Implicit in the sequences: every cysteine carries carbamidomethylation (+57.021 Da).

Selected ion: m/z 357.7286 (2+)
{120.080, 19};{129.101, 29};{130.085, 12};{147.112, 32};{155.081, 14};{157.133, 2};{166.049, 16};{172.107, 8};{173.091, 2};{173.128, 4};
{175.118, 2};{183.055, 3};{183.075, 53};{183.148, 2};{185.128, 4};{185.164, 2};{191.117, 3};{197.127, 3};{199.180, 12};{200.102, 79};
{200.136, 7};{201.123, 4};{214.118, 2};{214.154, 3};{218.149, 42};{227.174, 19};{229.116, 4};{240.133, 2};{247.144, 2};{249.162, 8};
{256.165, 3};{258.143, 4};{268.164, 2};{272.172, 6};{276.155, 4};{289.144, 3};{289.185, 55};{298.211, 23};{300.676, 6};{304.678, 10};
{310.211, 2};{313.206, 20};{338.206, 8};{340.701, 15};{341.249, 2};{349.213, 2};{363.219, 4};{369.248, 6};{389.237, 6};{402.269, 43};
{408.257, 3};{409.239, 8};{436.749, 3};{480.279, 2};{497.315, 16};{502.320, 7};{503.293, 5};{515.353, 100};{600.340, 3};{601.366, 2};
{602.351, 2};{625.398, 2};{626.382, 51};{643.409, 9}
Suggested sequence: AQLLAAK
Match probability: 99%
Elemental formula: C32H59N9O9
Calculated monoisotopic mass: 713.4436 Da
Bond coverage: 6 of 6
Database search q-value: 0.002
Protein: Not3 domain-containing protein (ntl-3, G5EFX8)
Species: Caenorhabditis elegans
Observed mass: 713.443 Da
Stretches of unproven order: none
Annotation: y1-H2O at 129.101, y1-NH3 at 130.085, y1 at 147.112, internal-LA-CO at 157.133, a2 at 172.107, b2-NH3 at 183.075, internal-LA at 185.128, internal-LL-CO at 199.180, b2 at 200.102, y2-NH3 at 201.123, y2 at 218.149, internal-LL at 227.174, internal-LAA at 256.165, y3 at 289.185, internal-LLA at 298.211, precursor-NH3(2+) at 349.213, internal-LLAA at 369.248, y4 at 402.269, b4-H2O at 408.257, b4-NH3 at 409.239, b5-NH3 at 480.279, y5 at 515.353, y6-NH3 at 626.382, y6 at 643.409

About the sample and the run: The sample derives from Caenorhabditis elegans. Digest: trypsin. The fragmentation method was HCD, and the measurements were made on Orbitrap Exploris 480.